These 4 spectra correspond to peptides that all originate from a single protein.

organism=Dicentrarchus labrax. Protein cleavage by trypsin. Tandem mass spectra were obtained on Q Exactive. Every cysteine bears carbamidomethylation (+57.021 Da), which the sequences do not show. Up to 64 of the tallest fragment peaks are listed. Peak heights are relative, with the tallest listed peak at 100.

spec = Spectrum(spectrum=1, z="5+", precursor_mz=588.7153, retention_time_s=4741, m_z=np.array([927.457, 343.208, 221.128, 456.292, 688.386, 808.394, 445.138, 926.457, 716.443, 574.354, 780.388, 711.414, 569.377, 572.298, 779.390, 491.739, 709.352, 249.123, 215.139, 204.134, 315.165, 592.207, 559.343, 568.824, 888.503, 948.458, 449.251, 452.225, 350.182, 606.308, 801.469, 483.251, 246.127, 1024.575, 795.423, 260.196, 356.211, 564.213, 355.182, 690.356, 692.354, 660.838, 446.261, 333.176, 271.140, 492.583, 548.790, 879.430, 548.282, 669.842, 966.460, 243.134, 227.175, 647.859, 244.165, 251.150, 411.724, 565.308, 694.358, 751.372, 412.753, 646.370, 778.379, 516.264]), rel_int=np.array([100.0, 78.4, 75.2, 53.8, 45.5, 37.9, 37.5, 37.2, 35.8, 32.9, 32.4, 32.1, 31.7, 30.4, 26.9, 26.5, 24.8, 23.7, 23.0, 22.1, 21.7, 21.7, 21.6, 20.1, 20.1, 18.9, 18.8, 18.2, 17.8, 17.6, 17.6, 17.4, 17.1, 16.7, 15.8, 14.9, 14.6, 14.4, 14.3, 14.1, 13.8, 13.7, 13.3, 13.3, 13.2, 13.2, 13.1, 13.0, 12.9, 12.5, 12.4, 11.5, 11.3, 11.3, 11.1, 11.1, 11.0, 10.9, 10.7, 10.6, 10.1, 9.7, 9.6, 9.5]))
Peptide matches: {"RVNMAHLCIVGSHAVNGVAEIHSNIIK": "99%"}
Labelled peaks: [(244.165, "y4²⁺"), (260.196, "y2"), (271.140, "internal VNG"), (315.165, "internal SNI"), (355.182, "b6²⁺"), (356.211, "y6²⁺"), (411.724, "b7²⁺"), (412.753, "y7²⁺"), (452.225, "internal IHSN"), (483.251, "b4-H2O"), (491.739, "b8²⁺"), (492.583, "b13³⁺"), (516.264, "b14³⁺"), (548.282, "b9²⁺"), (572.298, "b5"), (574.354, "y5"), (606.308, "b17³⁺"), (647.859, "y12²⁺"), (660.838, "b12-H2O²⁺"), (669.842, "b12²⁺"), (688.386, "y13-H2O²⁺"), (709.352, "b6"), (711.414, "y6"), (1024.575, "y9")]

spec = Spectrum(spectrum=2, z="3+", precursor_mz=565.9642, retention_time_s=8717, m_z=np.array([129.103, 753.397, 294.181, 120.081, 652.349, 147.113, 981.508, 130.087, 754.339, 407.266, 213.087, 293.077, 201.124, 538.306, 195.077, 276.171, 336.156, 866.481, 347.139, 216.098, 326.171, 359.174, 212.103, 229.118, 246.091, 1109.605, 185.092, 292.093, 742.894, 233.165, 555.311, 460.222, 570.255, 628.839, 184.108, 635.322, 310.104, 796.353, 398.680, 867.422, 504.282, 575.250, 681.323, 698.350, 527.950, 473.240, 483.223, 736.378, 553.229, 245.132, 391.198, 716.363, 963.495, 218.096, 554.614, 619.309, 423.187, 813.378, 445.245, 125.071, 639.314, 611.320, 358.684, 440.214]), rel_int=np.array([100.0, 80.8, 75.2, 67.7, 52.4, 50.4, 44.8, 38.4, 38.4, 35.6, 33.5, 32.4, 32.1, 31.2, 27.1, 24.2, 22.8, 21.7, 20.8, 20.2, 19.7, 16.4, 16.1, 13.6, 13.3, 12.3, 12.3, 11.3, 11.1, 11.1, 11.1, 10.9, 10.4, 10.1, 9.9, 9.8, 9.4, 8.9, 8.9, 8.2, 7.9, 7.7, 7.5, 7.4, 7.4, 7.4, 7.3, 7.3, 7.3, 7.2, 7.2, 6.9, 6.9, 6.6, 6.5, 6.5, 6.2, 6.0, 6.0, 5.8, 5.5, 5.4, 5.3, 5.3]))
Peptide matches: {"NPDLFKDITNMLFK": "99%"}
Labelled peaks: [(120.081, "immonium F"), (129.103, "y1-H2O"), (130.087, "y1-NH3"), (147.113, "y1"), (184.108, "a2"), (185.092, "internal PD-CO"), (195.077, "b2-NH3"), (201.124, "internal DL-CO"), (212.103, "b2"), (213.087, "internal PD"), (216.098, "internal TN"), (218.096, "internal NM-CO"), (229.118, "internal DL"), (245.132, "internal ML"), (246.091, "internal NM"), (276.171, "y2-H2O"), (294.181, "y2"), (310.104, "b3-NH3"), (326.171, "internal PDL"), (347.139, "internal TNM"), (359.174, "internal NML"), (391.198, "internal FKD"), (407.266, "y3"), (423.187, "b4-NH3"), (440.214, "b4"), (460.222, "internal ITNM"), (473.240, "internal PDLF"), (504.282, "internal DLFK"), (527.950, "y13³⁺"), (538.306, "y4"), (555.311, "y9²⁺"), (570.255, "b5-NH3"), (628.839, "y10²⁺"), (635.322, "y5-NH3"), (652.349, "y5"), (698.350, "b6-NH3"), (716.363, "internal PDLFKD"), (742.894, "y12²⁺"), (753.397, "y6"), (813.378, "b7-NH3"), (866.481, "y7"), (963.495, "y8-H2O"), (981.508, "y8"), (1109.605, "y9")]

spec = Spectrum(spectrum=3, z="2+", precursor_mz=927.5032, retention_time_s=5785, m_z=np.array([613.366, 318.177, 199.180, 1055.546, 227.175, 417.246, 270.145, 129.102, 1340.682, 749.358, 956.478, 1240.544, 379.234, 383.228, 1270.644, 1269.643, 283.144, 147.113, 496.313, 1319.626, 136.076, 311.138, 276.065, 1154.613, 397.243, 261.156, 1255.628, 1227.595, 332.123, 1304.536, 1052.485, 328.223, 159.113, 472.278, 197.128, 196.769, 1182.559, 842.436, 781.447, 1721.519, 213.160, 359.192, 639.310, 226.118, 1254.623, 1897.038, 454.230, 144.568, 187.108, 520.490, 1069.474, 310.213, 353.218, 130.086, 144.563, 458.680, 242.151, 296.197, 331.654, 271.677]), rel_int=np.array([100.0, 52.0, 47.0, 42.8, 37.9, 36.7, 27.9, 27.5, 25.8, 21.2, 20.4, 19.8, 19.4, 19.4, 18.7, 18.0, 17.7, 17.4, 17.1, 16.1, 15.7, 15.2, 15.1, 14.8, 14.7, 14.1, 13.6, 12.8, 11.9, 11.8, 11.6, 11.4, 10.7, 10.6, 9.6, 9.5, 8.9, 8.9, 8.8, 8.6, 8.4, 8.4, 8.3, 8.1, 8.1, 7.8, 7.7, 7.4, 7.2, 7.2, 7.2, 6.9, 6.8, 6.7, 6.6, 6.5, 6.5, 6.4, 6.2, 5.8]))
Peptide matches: {"LITSVADVVNNDPVVGNK": "99%"}
Labelled peaks: [(129.102, "y1-H2O"), (130.086, "y1-NH3"), (147.113, "y1"), (159.113, "internal SV-CO"), (187.108, "internal SV"), (197.128, "internal PV"), (199.180, "a2"), (227.175, "b2"), (261.156, "y2"), (296.197, "internal PVV"), (310.213, "b3-H2O"), (318.177, "y3"), (328.223, "b3"), (353.218, "internal PVVG"), (359.192, "internal TSVA"), (397.243, "b4-H2O"), (417.246, "y4"), (496.313, "b5-H2O"), (613.366, "y6"), (781.447, "b8-H2O"), (842.436, "y8"), (956.478, "y9"), (1055.546, "y10"), (1154.613, "y11"), (1269.643, "y12"), (1270.644, "y12 iso1"), (1340.682, "y13")]

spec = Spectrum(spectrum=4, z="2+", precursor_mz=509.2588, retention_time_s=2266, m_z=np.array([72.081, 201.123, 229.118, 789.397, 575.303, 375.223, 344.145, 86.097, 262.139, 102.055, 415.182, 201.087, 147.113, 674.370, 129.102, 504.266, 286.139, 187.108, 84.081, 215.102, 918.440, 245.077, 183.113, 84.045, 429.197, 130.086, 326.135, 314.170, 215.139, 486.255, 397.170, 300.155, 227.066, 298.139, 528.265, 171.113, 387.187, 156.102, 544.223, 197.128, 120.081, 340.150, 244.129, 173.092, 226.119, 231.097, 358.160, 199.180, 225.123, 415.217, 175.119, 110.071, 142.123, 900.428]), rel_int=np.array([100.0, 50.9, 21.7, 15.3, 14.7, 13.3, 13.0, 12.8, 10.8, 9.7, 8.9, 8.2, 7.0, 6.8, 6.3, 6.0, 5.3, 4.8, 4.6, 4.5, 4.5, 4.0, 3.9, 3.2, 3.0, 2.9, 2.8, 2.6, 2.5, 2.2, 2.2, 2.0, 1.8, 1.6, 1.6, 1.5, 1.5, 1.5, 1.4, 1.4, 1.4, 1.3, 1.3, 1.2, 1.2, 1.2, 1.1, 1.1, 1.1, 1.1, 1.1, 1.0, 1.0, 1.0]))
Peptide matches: {"VEDVAELDK": "99%"}
Labelled peaks: [(72.081, "immonium V"), (84.045, "immonium E-H2O"), (84.081, "immonium K-NH3"), (86.097, "immonium L/I"), (102.055, "immonium E"), (129.102, "y1-H2O"), (130.086, "y1-NH3"), (147.113, "y1"), (171.113, "internal VA"), (173.092, "internal AE-CO"), (187.108, "internal DV-CO"), (201.087, "internal AE"), (201.123, "a2"), (215.102, "internal DV"), (227.066, "internal ED-H2O"), (229.118, "b2"), (244.129, "y2-H2O"), (245.077, "internal ED"), (262.139, "y2"), (286.139, "internal DVA"), (300.155, "internal VAE"), (314.170, "internal AEL"), (326.135, "b3-H2O"), (340.150, "internal ELD-H2O"), (344.145, "b3"), (358.160, "internal ELD"), (375.223, "y3"), (415.182, "internal EDVA"), (429.197, "internal AELD"), (486.255, "y4-H2O"), (504.266, "y4"), (575.303, "y5"), (674.370, "y6"), (789.397, "y7"), (900.428, "y8-H2O"), (918.440, "y8")]

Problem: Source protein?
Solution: Alpha-1,4 glucan phosphorylase (pygl, A0A8C4IMS3).

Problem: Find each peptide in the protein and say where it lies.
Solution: RVNMAHLCIVGSHAVNGVAEIHSNIIK (476-502), LITSVADVVNNDPVVGNK (660-677), VEDVAELDK (753-761), NPDLFKDITNMLFK (792-805).

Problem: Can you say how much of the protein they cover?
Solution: Covered residues: 68/892 (8%).